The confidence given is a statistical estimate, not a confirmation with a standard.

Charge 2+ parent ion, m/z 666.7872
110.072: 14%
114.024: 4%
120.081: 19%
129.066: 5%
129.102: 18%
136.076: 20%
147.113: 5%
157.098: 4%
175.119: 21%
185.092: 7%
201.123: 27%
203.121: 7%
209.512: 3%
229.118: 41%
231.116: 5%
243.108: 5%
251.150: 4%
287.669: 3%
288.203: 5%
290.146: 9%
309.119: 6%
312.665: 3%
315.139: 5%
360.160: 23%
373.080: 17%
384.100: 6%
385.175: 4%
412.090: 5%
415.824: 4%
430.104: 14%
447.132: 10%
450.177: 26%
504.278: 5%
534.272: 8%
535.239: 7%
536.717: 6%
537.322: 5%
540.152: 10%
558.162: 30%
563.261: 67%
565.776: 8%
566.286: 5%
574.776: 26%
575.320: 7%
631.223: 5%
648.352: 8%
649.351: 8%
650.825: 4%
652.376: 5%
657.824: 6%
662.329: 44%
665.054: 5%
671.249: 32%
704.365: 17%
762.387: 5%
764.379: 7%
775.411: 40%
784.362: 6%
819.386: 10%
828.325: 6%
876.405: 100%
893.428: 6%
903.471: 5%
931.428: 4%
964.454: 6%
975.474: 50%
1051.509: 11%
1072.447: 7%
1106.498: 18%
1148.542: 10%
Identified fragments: y1 +R = 175.119 | y2 +D = 290.146 | y3 +C(cam) = 450.177 | y4 +L = 563.261 | y5 +V = 662.329 | y6 +L = 775.411 | y7 +Q = 903.471 | b4 = 373.080 | b5 +G = 430.104 | b6 +Q = 558.162 | b7 +L = 671.249 | b5-H2O = 412.090 | b6-H2O = 540.152 | int. GGQ = 243.108
Rank 1: C(pyrocam)GDGGQLVLC(cam)DR
Conf.: leaning, 70%

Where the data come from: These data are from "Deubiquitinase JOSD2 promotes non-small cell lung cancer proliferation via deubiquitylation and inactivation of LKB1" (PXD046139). The sample comes from Homo sapiens. The sample: material: cell lysate affinity pull-down. Protein cleavage by trypsin. Spectra were acquired by HCD fragmentation; the instrument was Q Exactive Plus.